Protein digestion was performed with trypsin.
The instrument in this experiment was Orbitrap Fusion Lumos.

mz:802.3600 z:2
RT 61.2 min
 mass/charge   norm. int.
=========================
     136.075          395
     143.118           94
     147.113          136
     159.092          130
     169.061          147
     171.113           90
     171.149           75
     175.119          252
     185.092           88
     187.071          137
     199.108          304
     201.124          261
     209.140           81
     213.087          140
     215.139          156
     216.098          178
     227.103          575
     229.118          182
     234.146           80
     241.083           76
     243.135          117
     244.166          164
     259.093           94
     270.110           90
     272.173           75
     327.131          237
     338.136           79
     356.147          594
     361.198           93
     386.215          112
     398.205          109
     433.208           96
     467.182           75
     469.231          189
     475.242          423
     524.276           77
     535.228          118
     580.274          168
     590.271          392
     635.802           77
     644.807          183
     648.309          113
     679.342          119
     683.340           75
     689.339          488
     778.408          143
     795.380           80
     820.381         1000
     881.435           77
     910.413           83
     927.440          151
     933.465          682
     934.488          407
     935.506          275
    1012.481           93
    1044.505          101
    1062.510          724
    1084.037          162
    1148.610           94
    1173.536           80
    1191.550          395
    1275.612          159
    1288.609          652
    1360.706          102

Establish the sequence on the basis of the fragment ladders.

The precursor's neutral mass is 1602.705 Da, given m/z 802.3600 and charge 2+.

Here is the y series, read from the C-terminus and starting from water plus a proton (19.018):
y1 175.119: +156.101 = R
y2 361.198: +186.079 = W
y3 475.242: +114.044 = N
y4 590.271: +115.029 = D
y5 689.339: +99.068 = V
y6 820.381: +131.042 = M
y7 933.465: +113.084 = L/I
y8 1062.510: +129.045 = E
y9 1191.550: +129.040 = E
y10 1288.609: +97.059 = P
From the last y ion up to MH+: 315.10 = possibly E + W (order not shown)

Partial sequence: [gap 315.10]PEELMVDNWR. L is written for L/I.

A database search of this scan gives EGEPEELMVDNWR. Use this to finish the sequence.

315.10 Da is EGE, whose residues add up to 315.107.
Calculated mass 1602.698 Da; observed 1602.705 Da.

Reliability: confident
Annotated peaks: 159.092 = imm W, 169.061 = b2-H2O, 175.119 = y1, 187.071 = b2, 199.108 = internal EP-CO, 215.139 = internal EL-CO, 227.103 = internal EP, 241.083 = internal EE-H2O, 243.135 = internal EL, 259.093 = internal EE, 338.136 = internal EPE-H2O, 356.147 = internal EPE, 361.198 = y2, 469.231 = internal PEEL, 475.242 = y3, 590.271 = y4, 635.802 = y10-H2O(2+), 644.807 = y10(2+), 689.339 = y5, 820.381 = y6, 933.465 = y7, 1044.505 = y8-H2O, 1062.510 = y8, 1173.536 = y9-H2O, 1191.550 = y9, 1288.609 = y10